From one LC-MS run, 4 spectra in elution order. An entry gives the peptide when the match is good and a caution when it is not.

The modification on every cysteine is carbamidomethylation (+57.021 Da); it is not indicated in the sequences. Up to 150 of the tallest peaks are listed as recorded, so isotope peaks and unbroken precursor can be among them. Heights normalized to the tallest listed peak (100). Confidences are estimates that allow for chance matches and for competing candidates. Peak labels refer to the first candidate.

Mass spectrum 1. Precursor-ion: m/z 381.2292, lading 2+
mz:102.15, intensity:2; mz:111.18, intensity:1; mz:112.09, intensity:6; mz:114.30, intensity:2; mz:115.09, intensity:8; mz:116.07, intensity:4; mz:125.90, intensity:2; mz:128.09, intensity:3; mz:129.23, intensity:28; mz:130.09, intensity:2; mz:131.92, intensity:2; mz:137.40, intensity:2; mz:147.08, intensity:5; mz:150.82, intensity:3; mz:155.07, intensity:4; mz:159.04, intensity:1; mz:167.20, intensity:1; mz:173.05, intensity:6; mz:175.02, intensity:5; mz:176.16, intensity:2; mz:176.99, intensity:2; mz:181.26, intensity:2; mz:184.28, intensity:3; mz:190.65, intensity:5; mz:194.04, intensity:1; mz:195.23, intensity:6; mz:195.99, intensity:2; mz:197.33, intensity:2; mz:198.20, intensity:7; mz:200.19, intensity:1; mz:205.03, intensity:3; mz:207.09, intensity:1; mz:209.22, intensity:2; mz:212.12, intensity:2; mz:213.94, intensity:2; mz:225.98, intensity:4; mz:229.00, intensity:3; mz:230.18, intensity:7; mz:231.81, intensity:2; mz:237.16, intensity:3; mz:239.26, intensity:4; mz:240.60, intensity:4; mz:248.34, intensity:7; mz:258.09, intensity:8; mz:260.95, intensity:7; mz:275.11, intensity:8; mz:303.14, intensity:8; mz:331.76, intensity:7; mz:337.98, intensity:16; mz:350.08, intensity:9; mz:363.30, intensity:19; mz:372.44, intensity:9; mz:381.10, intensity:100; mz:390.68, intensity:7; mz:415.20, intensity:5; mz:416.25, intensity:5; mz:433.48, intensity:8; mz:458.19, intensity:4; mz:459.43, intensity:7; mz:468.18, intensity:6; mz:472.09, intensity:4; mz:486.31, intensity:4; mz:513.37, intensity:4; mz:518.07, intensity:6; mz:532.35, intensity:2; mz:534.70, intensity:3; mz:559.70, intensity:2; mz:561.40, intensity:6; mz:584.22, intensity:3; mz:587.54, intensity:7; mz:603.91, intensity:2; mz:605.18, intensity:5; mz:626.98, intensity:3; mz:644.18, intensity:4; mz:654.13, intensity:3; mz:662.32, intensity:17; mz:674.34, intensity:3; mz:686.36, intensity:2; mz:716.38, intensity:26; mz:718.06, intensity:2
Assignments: 129.23 [y1-18], 337.98 [y6(2+)], 303.14 [b3], 587.54 [y5], 459.43 [y4], 175.02 [b2]
Suggested sequence: SSKSPKK
Confidence: 80%
Close rivals: VTKSAQK 10%

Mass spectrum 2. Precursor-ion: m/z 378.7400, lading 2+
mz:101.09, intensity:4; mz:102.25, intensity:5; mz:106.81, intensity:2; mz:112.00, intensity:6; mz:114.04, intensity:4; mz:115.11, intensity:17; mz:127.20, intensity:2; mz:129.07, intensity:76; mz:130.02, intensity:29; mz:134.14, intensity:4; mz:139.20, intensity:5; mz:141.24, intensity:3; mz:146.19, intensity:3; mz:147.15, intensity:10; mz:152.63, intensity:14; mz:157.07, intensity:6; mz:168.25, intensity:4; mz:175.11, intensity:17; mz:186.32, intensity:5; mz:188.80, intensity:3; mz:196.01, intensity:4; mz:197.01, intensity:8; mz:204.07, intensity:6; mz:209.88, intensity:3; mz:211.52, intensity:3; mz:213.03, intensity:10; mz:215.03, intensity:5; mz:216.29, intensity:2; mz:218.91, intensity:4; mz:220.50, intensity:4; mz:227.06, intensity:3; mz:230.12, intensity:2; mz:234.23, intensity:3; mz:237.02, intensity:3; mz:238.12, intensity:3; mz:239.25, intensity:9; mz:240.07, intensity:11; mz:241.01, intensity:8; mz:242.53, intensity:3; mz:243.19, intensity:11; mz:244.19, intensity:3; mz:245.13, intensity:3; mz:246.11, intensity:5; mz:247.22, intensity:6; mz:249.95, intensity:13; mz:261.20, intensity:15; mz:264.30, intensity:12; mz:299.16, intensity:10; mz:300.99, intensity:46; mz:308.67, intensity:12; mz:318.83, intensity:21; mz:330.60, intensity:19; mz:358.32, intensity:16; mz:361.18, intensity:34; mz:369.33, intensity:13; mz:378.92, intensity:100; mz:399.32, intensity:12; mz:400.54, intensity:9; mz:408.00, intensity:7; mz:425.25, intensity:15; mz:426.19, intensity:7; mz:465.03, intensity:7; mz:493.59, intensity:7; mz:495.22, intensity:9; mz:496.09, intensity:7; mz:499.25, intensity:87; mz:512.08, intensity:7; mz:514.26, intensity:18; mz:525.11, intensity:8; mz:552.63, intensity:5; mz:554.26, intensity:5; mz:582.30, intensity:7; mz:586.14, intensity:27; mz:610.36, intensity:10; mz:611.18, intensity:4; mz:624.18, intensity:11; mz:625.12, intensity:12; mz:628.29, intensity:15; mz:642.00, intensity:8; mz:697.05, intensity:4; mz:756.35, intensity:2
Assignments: none made
Suggested sequence: no peptide assigned

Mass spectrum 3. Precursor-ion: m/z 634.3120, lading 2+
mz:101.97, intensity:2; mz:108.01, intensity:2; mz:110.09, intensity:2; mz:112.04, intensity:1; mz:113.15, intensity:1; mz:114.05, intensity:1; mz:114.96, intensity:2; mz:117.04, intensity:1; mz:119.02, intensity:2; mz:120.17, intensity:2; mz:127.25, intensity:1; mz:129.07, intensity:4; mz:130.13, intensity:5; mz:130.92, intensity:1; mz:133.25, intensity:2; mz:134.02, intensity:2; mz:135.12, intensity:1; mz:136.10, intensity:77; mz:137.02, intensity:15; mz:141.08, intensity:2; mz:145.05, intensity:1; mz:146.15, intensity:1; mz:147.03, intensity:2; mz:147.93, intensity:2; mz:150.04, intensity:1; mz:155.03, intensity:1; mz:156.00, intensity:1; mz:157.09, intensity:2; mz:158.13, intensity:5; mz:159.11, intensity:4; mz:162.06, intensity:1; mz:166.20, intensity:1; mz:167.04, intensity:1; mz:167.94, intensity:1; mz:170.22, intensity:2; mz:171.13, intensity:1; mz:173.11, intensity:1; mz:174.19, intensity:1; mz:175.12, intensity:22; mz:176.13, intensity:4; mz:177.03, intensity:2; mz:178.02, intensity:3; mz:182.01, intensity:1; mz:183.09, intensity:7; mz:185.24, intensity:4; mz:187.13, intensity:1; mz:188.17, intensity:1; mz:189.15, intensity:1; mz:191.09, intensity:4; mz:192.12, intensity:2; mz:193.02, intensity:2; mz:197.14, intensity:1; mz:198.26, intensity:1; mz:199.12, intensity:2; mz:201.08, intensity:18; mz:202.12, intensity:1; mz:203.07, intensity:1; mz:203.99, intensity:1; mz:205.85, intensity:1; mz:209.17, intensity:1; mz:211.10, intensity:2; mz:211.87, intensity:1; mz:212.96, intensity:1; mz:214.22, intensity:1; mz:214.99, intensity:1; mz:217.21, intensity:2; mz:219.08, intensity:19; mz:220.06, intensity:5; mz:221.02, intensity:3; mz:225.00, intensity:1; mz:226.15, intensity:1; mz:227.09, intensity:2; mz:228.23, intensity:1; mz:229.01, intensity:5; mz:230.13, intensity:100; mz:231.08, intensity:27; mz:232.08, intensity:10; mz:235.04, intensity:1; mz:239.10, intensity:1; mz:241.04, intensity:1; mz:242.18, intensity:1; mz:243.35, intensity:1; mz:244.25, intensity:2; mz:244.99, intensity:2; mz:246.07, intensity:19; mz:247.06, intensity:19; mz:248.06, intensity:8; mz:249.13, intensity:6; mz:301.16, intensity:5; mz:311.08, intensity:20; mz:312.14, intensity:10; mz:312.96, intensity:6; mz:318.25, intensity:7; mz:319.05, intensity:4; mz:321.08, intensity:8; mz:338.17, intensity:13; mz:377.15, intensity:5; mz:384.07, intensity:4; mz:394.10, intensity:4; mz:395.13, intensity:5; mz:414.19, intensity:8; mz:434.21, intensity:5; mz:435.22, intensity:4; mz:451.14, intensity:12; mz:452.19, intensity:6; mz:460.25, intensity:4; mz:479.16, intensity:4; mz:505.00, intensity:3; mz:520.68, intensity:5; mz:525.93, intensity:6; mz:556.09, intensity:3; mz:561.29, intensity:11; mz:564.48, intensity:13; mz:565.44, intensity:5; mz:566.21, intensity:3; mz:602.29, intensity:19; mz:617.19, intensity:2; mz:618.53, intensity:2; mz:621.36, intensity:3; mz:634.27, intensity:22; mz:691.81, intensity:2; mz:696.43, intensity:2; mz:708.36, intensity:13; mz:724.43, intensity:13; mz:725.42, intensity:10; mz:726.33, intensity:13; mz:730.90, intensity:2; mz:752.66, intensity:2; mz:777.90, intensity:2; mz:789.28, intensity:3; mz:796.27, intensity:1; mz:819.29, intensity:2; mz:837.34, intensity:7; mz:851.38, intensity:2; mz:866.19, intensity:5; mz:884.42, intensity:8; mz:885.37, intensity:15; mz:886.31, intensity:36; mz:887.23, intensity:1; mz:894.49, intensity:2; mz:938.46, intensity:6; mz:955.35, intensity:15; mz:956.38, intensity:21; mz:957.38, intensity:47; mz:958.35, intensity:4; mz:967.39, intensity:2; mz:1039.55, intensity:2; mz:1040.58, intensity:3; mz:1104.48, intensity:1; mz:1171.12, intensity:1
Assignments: 175.12 [y1], 246.07 [y2], 201.08 [a2], 708.36 [y6], 561.29 [y5], 837.34 [y7], 938.46 [y8], 158.13 [y1-17], 460.25 [y4], 211.10 [b2-18], 1039.55 [y9], 101.97 [a1]
Suggested sequence: EVTTEFTVDAR
Confidence: 90%

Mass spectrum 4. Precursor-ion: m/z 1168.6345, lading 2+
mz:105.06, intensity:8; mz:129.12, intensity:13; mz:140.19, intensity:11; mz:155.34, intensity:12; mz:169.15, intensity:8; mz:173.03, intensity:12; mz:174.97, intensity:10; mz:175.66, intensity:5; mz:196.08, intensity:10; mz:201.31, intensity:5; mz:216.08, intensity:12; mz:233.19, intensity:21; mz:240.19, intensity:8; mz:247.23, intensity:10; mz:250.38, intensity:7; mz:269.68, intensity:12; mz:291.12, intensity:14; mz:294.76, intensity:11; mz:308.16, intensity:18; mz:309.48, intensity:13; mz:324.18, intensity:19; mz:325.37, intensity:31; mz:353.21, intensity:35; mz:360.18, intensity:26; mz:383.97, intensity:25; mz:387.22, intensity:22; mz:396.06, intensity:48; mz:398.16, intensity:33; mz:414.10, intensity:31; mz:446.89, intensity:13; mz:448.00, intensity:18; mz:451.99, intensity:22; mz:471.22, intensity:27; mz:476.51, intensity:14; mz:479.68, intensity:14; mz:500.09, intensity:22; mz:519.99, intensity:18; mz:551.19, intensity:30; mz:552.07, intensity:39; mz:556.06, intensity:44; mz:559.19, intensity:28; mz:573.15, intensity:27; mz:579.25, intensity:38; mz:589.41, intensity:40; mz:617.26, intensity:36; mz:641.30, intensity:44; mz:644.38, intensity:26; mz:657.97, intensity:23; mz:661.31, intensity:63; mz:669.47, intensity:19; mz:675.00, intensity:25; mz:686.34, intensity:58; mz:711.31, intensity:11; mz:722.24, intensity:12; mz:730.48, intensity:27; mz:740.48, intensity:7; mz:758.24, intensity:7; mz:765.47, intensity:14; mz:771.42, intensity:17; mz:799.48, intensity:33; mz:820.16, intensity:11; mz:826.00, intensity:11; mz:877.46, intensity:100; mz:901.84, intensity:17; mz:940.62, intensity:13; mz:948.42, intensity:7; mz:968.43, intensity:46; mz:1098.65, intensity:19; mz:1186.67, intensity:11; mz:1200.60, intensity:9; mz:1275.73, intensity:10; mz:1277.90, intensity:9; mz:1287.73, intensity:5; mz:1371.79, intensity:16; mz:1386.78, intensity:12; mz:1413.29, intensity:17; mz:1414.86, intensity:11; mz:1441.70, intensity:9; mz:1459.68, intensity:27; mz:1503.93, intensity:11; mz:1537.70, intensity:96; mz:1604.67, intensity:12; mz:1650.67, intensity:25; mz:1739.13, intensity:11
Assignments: 877.46 [y8], 1537.70 [y15], 686.34 [b7], 968.43 [y19(2+)], 556.06 [b6-17], 799.48 [b8], 1459.68 [b15], 730.48 [b15(2+)], 573.15 [b6], 1650.67 [y16], 383.97 [b4-18], 233.19 [y2], 771.42 [a8], 1371.79 [b14-17], 826.00 [y16(2+)], 1441.70 [b15-18], 169.15 [b2-18], 948.42 [y9]
Suggested sequence: VSSQGNLIPARPAPAPPLYSSLT
Confidence: 90%

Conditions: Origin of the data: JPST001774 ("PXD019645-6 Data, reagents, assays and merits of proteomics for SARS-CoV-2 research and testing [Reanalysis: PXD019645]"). The data also support Vero E6 genome annotation and spectral libraries for DIA and PRM assays of viral proteins. The protein sample was treated with trypsin for digestion. Instrument = Orbitrap Fusion Lumos. Fragment m/z values are accurate only to about 0.5.